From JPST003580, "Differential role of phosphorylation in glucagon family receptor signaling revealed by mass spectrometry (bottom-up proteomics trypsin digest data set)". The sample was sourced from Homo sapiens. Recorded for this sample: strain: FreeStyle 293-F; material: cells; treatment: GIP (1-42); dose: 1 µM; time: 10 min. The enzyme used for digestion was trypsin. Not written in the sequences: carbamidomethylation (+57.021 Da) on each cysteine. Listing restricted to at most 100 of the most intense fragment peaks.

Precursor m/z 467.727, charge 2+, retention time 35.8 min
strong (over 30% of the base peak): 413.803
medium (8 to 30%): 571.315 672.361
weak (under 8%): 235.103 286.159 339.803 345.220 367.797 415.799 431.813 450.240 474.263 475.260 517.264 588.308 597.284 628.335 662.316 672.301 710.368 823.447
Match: DFTPELGR, probable
Modifications: none; Molecular formula: C41H63N11O14; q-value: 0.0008; Protein: Gem-associated protein 2 (GEMIN2, O14893); Location: 206-213; Organism: Homo sapiens; Measured neutral mass: 933.439 Da
Peak assignments: 235.103 (a_2), 286.159 (y_5²⁺), 345.220 (y_3), 474.263 (y_4), 571.315 (y_5), 672.361 (y_6)